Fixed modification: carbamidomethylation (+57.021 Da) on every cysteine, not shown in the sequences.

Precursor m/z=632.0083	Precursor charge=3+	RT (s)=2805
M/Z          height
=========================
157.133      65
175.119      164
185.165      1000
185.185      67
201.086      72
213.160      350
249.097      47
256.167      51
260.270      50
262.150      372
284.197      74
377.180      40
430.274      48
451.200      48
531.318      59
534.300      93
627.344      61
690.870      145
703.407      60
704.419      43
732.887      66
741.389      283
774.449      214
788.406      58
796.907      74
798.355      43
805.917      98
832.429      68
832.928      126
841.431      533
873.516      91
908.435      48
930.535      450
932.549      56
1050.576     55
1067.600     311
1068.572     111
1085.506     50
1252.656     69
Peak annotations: y(1) +R = 175.119 | y(4) +IAA = 430.274 | y(5) +T = 531.318 | y(7) +TA = 703.407 | y(8) +A = 774.449 | y(9) +V = 873.516 | y(10) +G = 930.535 | y(11) +H = 1067.600 | y(11)²⁺ = 534.300 | y(13) +GQ = 1252.656 | y(15)²⁺ +GA = 690.870 | y(16)²⁺ +T = 741.389 | y(17)²⁺ +E = 805.917 | y(18)²⁺ +A = 841.431 | b(2) +VI = 213.160 | b(3) +A = 284.197 | b(16)²⁺ = 732.887 | y(11)-NH3 = 1050.576 | y(17)-H2O²⁺ = 796.907 | y(18)-H2O²⁺ = 832.429 | y(18)-NH3²⁺ = 832.928 | a(2) = 185.165 | AE internal = 201.086 | IAA internal = 256.167
Candidate peptides:
  VIAETGAGQHGVATATIAAR (firm, 99%)
Modifications: none; Chemical formula: C80H136N26O27; Error: -2.0 ppm; Explained intensity: 80%; Cleavages seen: 13 of 19; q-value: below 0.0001; Neutral mass: 1893.003 Da; Order not fixed by the main ion series: V1-I2, G6-A7, G8-Q9, T14-A15, I17-A19

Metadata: The analysed material came from Cupriavidus metallidurans CH34. Cupriavidus metallidurans CH34 and its plasmid-free derivative AE104 were challenged with a toxic metal mix or starved of metals with EDTA and compared with untreated controls. Label-free bottom-up proteomics measured the proteome changes after 3 hours (1.5 cell duplications), in soluble and membrane fractions. Conditions of this sample: medium: Tris-buffered mineral salt medium with sodium gluconate. The sample was digested using trypsin. The instrument was Orbitrap Exploris 480, and the fragmentation method was HCD.